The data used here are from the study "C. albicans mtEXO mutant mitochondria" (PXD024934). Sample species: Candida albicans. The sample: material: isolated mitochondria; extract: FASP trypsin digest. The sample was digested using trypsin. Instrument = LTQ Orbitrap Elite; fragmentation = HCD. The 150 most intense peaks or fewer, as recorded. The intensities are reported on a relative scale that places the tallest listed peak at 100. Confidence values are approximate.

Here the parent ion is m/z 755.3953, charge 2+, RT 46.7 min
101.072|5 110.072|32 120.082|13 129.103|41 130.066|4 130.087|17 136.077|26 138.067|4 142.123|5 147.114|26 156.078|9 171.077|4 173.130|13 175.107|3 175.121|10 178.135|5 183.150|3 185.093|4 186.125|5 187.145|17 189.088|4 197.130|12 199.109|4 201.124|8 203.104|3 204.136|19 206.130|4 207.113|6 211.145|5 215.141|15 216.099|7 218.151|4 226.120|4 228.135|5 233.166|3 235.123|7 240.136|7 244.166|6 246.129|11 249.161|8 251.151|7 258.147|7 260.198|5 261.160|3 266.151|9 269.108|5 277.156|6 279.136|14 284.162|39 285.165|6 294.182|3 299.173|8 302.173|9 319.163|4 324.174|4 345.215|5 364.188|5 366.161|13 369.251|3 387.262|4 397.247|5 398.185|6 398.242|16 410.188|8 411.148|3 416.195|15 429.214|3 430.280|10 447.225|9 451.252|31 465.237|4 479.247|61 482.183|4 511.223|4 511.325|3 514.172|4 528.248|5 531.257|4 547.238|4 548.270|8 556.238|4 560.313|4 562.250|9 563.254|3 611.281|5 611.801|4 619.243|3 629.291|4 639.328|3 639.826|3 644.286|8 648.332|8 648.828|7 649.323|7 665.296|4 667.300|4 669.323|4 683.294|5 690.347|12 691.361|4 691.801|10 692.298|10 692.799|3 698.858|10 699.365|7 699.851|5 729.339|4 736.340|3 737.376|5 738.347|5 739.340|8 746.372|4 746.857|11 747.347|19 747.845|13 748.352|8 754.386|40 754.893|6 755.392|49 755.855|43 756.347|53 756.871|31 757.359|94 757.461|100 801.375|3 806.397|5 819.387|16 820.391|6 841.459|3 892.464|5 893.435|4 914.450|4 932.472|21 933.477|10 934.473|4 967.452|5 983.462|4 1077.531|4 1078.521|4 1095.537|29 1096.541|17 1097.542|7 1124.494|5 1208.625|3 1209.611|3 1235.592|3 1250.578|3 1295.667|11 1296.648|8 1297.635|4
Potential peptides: {"ITSIYLEKDQDGK": "99%"}
Cleavages seen: 12 of 12
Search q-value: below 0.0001
Source protein: Polyadenylate-binding protein, cytoplasmic and nuclear (PAB1, Q5AI15)
Position in protein: 259-271
Protein's organism: Candida albicans
Measured neutral mass: 1508.776 Da
Order not fixed by the main ion series: none
Matched peaks:
147.11	y1
204.14	y2
319.16	y3
447.23	y4
562.25	y5
690.35	y6
819.39	y7
932.47	y8
1095.54	y9
548.27	y9^2
1208.63	y10
1295.67	y11
648.33	y11^2
698.86	y12^2
215.14	b2
302.17	b3
129.10	y1-H2O
130.09	y1-NH3
186.13	y2-H2O
429.21	y4-H2O
801.38	y7-H2O
1077.53	y9-H2O
1078.52	y9-NH3
639.33	y11-H2O^2
197.13	b2-H2O
284.16	b3-H2O
397.25	b4-H2O
560.31	b5-H2O
187.15	a2
364.19	int. SIY
465.24	int. TSIY
101.07	immonium Q
136.08	immonium Y
285.17	b3-H2O isotope
563.25	y5 isotope
639.83	y11-H2O^2 isotope
648.83	y11^2 isotope
649.32	y11^2 2nd isotope
699.37	y12^2 isotope
820.39	y7 isotope
933.48	y8 isotope
934.47	y8 2nd isotope
1096.54	y9 isotope
1097.54	y9 2nd isotope